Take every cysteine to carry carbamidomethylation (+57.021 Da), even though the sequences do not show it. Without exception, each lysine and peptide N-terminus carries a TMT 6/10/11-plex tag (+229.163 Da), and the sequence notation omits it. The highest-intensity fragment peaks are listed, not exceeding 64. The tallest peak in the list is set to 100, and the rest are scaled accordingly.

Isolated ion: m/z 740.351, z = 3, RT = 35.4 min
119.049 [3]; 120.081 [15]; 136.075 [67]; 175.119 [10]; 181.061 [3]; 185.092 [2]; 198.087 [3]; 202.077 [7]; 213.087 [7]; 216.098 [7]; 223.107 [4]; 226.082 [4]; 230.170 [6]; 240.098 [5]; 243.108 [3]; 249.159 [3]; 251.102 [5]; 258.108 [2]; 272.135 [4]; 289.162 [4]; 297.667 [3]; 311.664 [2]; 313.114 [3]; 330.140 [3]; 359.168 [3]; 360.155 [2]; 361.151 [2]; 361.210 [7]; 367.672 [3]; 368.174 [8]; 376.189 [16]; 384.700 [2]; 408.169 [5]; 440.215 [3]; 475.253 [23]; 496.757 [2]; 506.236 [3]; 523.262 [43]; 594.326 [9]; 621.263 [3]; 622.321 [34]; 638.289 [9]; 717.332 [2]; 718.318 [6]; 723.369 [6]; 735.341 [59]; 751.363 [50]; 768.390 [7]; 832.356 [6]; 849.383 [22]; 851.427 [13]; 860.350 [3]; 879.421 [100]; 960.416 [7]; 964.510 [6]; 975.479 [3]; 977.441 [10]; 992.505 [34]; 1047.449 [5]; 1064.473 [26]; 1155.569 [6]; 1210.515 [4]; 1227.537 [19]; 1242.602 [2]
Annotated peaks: 175.119: y1, 289.162: y2, 376.189: y3, 523.262: y4, 638.289: y5, 735.341: y6, 368.174: y6²⁺, 849.383: y7, 977.441: y8, 1064.473: y9, 1227.537: y10, 361.210: b1, 475.253: b2, 622.321: b3, 751.363: b4, 879.421: b5, 992.505: b6, 1155.569: b7, 1242.602: b8, 272.135: y2-NH3, 359.168: y3-NH3, 506.236: y4-NH3, 621.263: y5-NH3, 717.332: y6-H2O, 718.318: y6-NH3, 832.356: y7-NH3, 960.416: y8-NH3, 1047.449: y9-NH3, 1210.515: y10-NH3, 975.479: b6-NH3, 594.326: a3, 723.369: a4, 851.427: a5, 964.510: a6, 185.092: internal PD-CO, 198.087: internal SQ-H2O, 213.087: internal PD, 216.098: internal SQ, 223.107: internal YS-CO, 240.098: internal EQ-H2O, 243.108: internal QN, 251.102: internal YS, 258.108: internal EQ, 330.140: internal SQN, 360.155: internal PDF, 120.081: Imm-F, 136.075: Imm-Y, 230.170: cleaved tag
Assignment: MNFEQIYSQNPDFSNR
Assignment confidence: very strong
Elemental formula: C94[13C]4H144N25[15N]O31S
Intensity explained: 92%
Bonds covered: 15 of 15
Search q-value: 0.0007
Observed mass: 2218.031 Da

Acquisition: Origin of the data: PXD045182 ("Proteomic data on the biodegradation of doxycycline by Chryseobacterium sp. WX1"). Sample origin: Chryseobacterium sp. P567. Experimental condition: strain: WX1; material: cells; time: 24 h; medium: doxycycline degradation medium. The peptides result from digestion with trypsin. The peptide ions were fragmented by HCD; the mass spectrometer was Orbitrap Exploris 480.